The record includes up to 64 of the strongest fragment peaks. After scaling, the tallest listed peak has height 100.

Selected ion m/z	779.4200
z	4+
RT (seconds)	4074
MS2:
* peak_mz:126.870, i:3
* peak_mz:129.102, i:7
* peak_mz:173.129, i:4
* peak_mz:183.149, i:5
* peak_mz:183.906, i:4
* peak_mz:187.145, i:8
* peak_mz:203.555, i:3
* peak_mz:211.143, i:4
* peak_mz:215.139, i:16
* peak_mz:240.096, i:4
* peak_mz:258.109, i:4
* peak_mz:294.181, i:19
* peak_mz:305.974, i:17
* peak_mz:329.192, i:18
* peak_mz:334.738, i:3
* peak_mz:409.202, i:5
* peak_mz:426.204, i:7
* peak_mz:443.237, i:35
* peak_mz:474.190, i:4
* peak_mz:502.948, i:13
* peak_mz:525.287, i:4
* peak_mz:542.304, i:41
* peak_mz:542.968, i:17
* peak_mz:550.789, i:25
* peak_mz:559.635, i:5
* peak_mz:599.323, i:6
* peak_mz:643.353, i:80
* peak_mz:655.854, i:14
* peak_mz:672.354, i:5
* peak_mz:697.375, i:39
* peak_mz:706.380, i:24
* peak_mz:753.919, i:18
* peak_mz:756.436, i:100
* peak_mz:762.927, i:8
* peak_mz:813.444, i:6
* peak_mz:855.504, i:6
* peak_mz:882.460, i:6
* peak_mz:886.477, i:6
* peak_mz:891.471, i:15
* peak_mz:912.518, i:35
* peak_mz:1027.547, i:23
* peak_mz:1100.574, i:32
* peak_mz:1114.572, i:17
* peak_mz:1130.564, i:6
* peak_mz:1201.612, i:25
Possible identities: no reliable match

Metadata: Biological source: Homo sapiens. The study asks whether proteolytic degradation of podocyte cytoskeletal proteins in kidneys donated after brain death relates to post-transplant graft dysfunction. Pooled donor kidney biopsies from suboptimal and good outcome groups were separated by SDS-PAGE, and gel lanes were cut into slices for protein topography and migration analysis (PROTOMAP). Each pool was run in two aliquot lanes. Sample conditions: run type: fraction series; material: kidney cortex biopsy, pooled; fraction: gel slice 20. The sample was digested using trypsin. Spectrometer: Q Exactive HF.